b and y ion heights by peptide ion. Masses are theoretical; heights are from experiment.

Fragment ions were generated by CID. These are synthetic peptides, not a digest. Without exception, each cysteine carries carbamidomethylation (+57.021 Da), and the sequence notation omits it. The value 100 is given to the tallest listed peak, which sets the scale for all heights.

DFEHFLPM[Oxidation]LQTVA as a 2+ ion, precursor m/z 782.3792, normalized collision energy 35
290.171 3 <y3>
418.230 3 <y4>
529.204 3 <b4>
531.314 2 <y5>
573.768 2 <b9++>
586.810 3 <y10++>
637.797 16 <b10++>
651.332 2 <y11++>
676.273 15 <b5>
678.349 2 <y6>
688.321 53 <b11++>
724.866 8 <y12++>
737.855 100 <b12++>
775.402 13 <y7>
789.357 32 <b6>
886.409 2 <b7>
888.486 3 <y8>
1033.445 5 <b8>
1035.554 2 <y9>
1146.529 10 <b9>
1274.587 15 <b10>
1375.635 3 <b11>

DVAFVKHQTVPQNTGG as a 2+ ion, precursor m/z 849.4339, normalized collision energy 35
286.140 1 <b3>
433.208 2 <b4>
532.277 2 <b5>
573.263 72 <y6>
672.331 5 <y7>
706.868 2 <y13++>
732.883 2 <b13++>
742.386 2 <y14++>
773.379 2 <y8>
783.407 10 <b14++>
791.920 6 <y15++>
811.918 2 <b15++>
925.489 4 <b8>
1026.537 4 <b9>
1038.496 3 <y10>
1125.605 100 <b10>
1166.591 5 <y11>
1265.660 2 <y12>
1350.716 1 <b12>

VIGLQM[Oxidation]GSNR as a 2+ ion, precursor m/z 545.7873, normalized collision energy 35
175.119 4 <y1>
213.160 19 <b2>
270.181 17 <b3>
289.162 5 <y2>
290.629 1 <y5++>
354.658 10 <y6++>
376.194 4 <y3>
383.265 10 <b4>
411.200 5 <y7++>
433.215 21 <y4>
439.711 32 <y8++>
496.253 37 <y9++>
511.324 9 <b5>
580.251 30 <y5>
658.359 6 <b6>
708.309 43 <y6>
715.381 2 <b7>
802.413 2 <b8>
821.393 6 <y7>
878.415 100 <y8>
916.456 2 <b9>

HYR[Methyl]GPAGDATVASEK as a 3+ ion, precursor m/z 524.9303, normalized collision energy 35
236.127 3 <b3++>
264.638 2 <b4++>
267.150 2 <y5++>
276.155 6 <y2>
301.130 9 <b2>
313.164 5 <b5++>
317.674 2 <y6++>
348.682 16 <b6++>
353.193 2 <y7++>
363.187 18 <y3>
377.193 14 <b7++>
410.706 2 <y8++>
434.225 20 <y4>
434.707 100 <b8++>
439.217 4 <y9++>
470.225 47 <b9++>
471.246 6 <b3>
520.749 2 <b10++>
533.293 18 <y5>
551.772 2 <y12++>
570.283 39 <b11++>
605.802 65 <b12++>
625.320 1 <b5>
634.341 28 <y6>
636.831 27 <y13++>
649.318 24 <b13++>
696.358 10 <b6>
705.378 62 <y7>
713.839 21 <b14++>
718.362 100 <y14++>
753.379 4 <b7>
820.405 6 <y8>
868.406 7 <b8>
877.426 10 <y9>
939.443 5 <b9>
948.463 4 <y10>
1040.491 3 <b10>
1045.516 1 <y11>
1102.537 1 <y12>
1139.559 1 <b11>

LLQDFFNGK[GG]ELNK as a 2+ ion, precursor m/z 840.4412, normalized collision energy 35
261.156 14 <y2>
355.234 9 <b3>
374.240 26 <y3>
401.725 1 <y6++>
458.746 4 <y7++>
470.261 19 <b4>
503.282 39 <y4>
532.280 4 <y8++>
589.304 14 <b9++>
605.814 8 <y9++>
617.329 18 <b5>
653.825 5 <b10++>
663.328 7 <y10++>
710.367 56 <b11++>
727.357 76 <y11++>
745.420 12 <y5>
764.398 20 <b6>
767.388 20 <b12++>
783.899 64 <y12++>
802.442 98 <y6>
878.441 12 <b7>
916.485 92 <y7>
935.462 9 <b8>
1063.553 100 <y8>
1177.600 24 <b9>
1210.621 57 <y9>
1306.643 21 <b10>
1325.648 52 <y10>
1419.727 28 <b11>
1453.707 10 <y11>
1533.770 13 <b12>

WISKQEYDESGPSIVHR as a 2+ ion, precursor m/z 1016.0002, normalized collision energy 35
312.178 6 <y2>
387.203 2 <b3>
411.246 16 <y3>
515.298 3 <b4>
524.330 4 <y4>
611.362 2 <y5>
643.356 13 <b5>
708.415 23 <y6>
754.339 2 <b13++>
758.855 3 <y13++>
765.437 40 <y7>
772.399 13 <b6>
822.902 24 <y14++>
852.469 55 <y8>
866.418 99 <y15++>
922.961 9 <y16++>
928.944 2 <b16++>
935.462 11 <b7>
981.511 100 <y9>
1050.489 42 <b8>
1096.538 42 <y10>
1179.532 14 <b9>
1259.601 49 <y11>
1266.564 12 <b10>
1323.585 8 <b11>
1388.644 46 <y12>
1420.638 4 <b12>
1507.670 2 <b13>
1516.703 30 <y13>
1620.754 13 <b14>
1644.798 2 <y14>
1719.822 12 <b15>
1731.830 10 <y15>
1856.881 17 <b16>

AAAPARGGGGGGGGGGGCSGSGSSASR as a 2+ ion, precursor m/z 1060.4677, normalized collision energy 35
420.220 6 <y4>
497.744 2 <b14++>
507.252 4 <y5>
538.310 11 <b6>
564.274 5 <y6>
651.306 3 <y7>
652.353 9 <b8>
663.292 3 <b18++>
706.284 5 <y18++>
708.327 17 <y8>
709.374 7 <b9>
735.319 1 <b20++>
766.395 2 <b10>
778.835 2 <b21++>
795.359 12 <y9>
823.417 10 <b11>
869.867 4 <y22++>
880.438 8 <b12>
894.377 2 <b24++>
929.896 2 <b25++>
937.460 5 <b13>
953.912 15 <y24++>
955.390 8 <y10>
989.431 17 <y25++>
994.481 13 <b14>
1012.411 17 <y11>
1024.949 13 <y26++>
1051.503 100 <b15>
1069.433 3 <y12>
1108.524 9 <b16>
1126.454 5 <y13>
1165.546 9 <b17>
1183.476 14 <y14>
1240.497 5 <y15>
1297.519 11 <y16>
1325.576 4 <b18>
1354.540 18 <y17>
1411.562 7 <y18>
1412.608 6 <b19>
1468.583 5 <y19>
1469.630 14 <b20>
1525.604 6 <y20>
1556.662 3 <b21>
1582.626 51 <y21>
1613.683 3 <b22>
1700.715 4 <b23>
1945.817 4 <b26>

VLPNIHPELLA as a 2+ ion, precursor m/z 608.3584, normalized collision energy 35
213.160 6 <b2>
502.282 100 <y9++>
507.293 5 <b9++>
537.340 2 <b5>
542.318 7 <y5>
558.824 4 <y10++>
563.835 18 <b10++>
674.398 3 <b6>
679.377 2 <y6>
1003.557 26 <y9>
1013.578 4 <b9>